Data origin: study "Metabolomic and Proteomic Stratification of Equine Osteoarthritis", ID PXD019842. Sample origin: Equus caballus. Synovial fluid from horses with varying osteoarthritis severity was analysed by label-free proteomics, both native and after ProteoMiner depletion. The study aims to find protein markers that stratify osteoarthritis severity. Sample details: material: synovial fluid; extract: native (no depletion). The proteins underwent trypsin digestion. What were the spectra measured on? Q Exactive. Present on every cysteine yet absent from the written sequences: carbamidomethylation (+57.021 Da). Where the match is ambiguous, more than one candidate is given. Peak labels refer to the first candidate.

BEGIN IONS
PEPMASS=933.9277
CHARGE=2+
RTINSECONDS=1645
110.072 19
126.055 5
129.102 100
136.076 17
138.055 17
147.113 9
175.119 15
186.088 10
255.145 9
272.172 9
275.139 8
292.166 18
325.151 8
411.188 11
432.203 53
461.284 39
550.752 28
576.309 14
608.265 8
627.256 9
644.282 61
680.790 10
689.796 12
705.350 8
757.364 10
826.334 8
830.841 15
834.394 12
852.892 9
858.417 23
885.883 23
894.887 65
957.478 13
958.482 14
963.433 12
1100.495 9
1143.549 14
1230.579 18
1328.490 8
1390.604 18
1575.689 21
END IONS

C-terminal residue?
The residue is arginine (R).

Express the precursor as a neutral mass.
First m/z − 1.00728, then × 2: 1865.841 Da.

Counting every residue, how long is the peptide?
The peptide has 16 residues.

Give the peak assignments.
175.119 y1+ +R | 272.172 y2+ +P | 432.203 y3+ +C | 644.282 y5+ +PD | 757.364 y6+ +L | 858.417 y7+ +T | 957.478 y8+ +V | 1143.549 y10+ +GE | 1230.579 y11+ +S | 1390.604 y12+ +C | 1575.689 y14+ +GQ | 292.166 b2+ +YK | 255.145 y2-NH3+ | 627.256 y5-NH3+ | 275.139 b2-NH3+ | 136.076 Y immonium | 958.482 y8+ isotope

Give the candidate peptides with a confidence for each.
YKGQCSGEVTLPDCPR (99%)

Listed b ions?
b2.

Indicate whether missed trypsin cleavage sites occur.
1 (after K2).

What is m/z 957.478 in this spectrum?
The signal at m/z 957.478 is annotated y8+: the last 8 residues (VTLPDCPR), charge 1+.